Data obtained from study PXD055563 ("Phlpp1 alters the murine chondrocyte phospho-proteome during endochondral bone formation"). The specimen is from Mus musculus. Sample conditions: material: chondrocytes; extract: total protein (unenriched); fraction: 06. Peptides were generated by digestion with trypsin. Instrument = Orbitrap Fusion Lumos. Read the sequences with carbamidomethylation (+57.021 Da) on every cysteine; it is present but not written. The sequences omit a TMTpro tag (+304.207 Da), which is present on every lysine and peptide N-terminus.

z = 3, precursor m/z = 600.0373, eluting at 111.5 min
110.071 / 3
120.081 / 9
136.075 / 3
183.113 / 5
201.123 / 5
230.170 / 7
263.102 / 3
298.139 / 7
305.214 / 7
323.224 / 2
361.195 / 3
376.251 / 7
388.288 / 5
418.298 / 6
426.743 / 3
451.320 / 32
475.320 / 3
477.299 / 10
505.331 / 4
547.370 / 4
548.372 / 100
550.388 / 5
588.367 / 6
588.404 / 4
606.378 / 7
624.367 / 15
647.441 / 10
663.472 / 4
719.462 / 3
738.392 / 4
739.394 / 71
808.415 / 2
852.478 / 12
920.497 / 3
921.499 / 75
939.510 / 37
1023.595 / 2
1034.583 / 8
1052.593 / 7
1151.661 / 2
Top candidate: ATFDISLVVPK
Chance of being right: 0.99
Explained intensity: 83% | Bonds covered: 10 of 10 | From protein: Puromycin-sensitive aminopeptidase (Npepps, Q11011) | Precursor neutral mass: 1797.090 Da | Order not fixed by the main ion series: none
Matched peaks:
110.071 / 3 "unknown"
120.081 / 9 "imm. F"
136.075 / 3 "unknown"
183.113 / 5 "internal-IS-H2O"
201.123 / 5 "internal-IS"
230.170 / 7 "unknown"
263.102 / 3 "internal-FD"
298.139 / 7 "unknown"
305.214 / 7 "whole tag"
323.224 / 2 "unknown"
361.195 / 3 "unknown"
376.251 / 7 "b1"
388.288 / 5 "unknown"
418.298 / 6 "unknown"
426.743 / 3 "unknown"
451.320 / 32 "y1"
475.320 / 3 "unknown"
477.299 / 10 "b2"
505.331 / 4 "unknown"
547.370 / 4 "unknown"
548.372 / 100 "y2"
550.388 / 5 "unknown"
588.367 / 6 "unknown"
588.404 / 4 "unknown"
606.378 / 7 "unknown"
624.367 / 15 "b3"
647.441 / 10 "y3"
663.472 / 4 "unknown"
719.462 / 3 "unknown"
738.392 / 4 "unknown"
739.394 / 71 "b4"
808.415 / 2 "unknown"
852.478 / 12 "b5"
920.497 / 3 "unknown"
921.499 / 75 "b6-H2O"
939.510 / 37 "b6"
1023.595 / 2 "unknown"
1034.583 / 8 "b7-H2O"
1052.593 / 7 "b7"
1151.661 / 2 "b8"